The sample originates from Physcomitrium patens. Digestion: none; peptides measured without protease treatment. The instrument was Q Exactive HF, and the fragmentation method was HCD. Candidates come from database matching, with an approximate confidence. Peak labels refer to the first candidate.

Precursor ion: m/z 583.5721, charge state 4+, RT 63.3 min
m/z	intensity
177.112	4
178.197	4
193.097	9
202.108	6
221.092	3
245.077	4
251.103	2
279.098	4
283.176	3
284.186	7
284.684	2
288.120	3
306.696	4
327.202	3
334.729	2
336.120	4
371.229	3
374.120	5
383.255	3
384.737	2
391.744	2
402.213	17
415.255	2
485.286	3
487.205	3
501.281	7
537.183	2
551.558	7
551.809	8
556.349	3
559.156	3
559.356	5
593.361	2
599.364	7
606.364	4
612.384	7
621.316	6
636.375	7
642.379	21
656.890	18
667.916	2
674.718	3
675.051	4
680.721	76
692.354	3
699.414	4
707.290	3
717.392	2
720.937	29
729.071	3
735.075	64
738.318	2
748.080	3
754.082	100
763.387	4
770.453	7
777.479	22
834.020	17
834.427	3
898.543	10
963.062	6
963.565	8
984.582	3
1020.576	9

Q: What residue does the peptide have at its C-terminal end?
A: L/I, leucine or isoleucine.

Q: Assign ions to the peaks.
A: 612.384 = y(6), 306.696 = y(6)++, 699.414 = y(7), 770.453 = y(8), 984.582 = y(10), 606.364 = y(12)++, 656.890 = y(13)++, 720.937 = y(14)++, 777.479 = y(15)++, 834.020 = y(16)++, 556.349 = y(16)+++, 898.543 = y(17)++, 599.364 = y(17)+++, 963.062 = y(18)++, 642.379 = y(18)+++, 1020.576 = y(19)++, 680.721 = y(19)+++, 735.075 = y(20)+++, 551.558 = y(20)++++, 754.082 = y(21)+++, 193.097 = int GY-CO, 221.092 = int GY, 245.077 = int DE, 251.103 = int YD-CO, 279.098 = int YD, 336.120 = int GYD, 374.120 = int DEE, 487.205 = int DEEL, 537.183 = int YDEE, 551.809 = y(20)++++ isotope, 963.565 = y(18)++ isotope

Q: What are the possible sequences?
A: AGYDEELIKTARTIASPGRGIL (confidence 99%)